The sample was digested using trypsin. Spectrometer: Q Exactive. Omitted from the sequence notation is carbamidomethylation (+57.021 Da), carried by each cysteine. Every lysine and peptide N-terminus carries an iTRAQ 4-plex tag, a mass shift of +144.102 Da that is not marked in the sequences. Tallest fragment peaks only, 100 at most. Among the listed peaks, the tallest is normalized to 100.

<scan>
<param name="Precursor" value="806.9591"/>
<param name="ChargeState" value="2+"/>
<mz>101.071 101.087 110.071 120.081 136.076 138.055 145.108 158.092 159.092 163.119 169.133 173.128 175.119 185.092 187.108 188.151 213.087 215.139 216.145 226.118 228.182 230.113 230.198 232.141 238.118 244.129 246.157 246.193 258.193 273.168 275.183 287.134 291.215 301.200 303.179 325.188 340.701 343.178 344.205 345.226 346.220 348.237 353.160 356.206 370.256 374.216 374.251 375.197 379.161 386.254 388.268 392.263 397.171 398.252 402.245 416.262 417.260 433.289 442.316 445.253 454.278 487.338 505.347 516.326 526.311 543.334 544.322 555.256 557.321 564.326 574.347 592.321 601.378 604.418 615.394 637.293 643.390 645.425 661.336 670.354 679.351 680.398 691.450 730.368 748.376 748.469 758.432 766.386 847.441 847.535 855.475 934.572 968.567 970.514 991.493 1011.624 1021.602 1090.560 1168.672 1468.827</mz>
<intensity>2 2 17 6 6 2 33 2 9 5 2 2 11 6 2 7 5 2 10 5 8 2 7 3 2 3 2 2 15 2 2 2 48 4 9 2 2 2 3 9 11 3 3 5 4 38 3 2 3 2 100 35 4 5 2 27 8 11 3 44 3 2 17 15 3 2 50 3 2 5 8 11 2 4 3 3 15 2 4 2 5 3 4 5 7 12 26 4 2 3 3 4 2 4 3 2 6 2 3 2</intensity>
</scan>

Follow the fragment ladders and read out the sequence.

With a charge of 2+, the precursor at m/z 806.9591 amounts to 1611.904 Da as a neutral molecule.

y series, read from the C-terminus, starting from water plus a proton (19.018):
y1 291.215: +272.197 = K(+144.10)
y2 392.263: +101.048 = T
y3 505.347: +113.084 = L/I
y4 604.418: +99.071 = V
y5 691.450: +87.032 = S
y6 748.469: +57.019 = G
y7 847.535: +99.066 = V
y8 934.572: +87.037 = S
y9 1021.602: +87.030 = S
y10 1168.672: +147.070 = F
From the final y ion to the whole peptide (MH+): 444.24 = perhaps H + Y, or N + W, after taking off the terminal +144.10 (order unknown)

b ladder, read from the N-terminal end, beginning with a proton (1.007):
b1 216.145: +215.138 = A with the terminal +144.10
b2 303.179: +87.034 = S
b3 374.216: +71.037 = A
b4 445.253: +71.037 = A
b5 592.321: +147.068 = F
b6 679.351: +87.030 = S
b7 766.386: +87.035 = S

Spectrum assigned to ASAAFSSVGSVITK (calc. 1611.908 Da). Note that the steps do not separate L from I.

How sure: 99%
Fragment annotation:
291.215 y1
392.263 y2
505.347 y3
604.418 y4
691.450 y5
748.469 y6
847.535 y7
934.572 y8
1021.602 y9
1168.672 y10
216.145 b1
303.179 b2
374.216 b3
445.253 b4
592.321 b5
679.351 b6
766.386 b7
374.251 y2-H2O
487.338 y3-H2O
356.206 b3-H2O
748.376 b7-H2O
847.441 b8-H2O
991.493 b10-H2O
1090.560 b11-H2O
188.151 a1
275.183 a2
346.220 a3
417.260 a4
564.326 a5
226.118 internal SVG-H2O
230.113 internal SAA
244.129 internal SVG
120.081 imm(F)
145.108 whole tag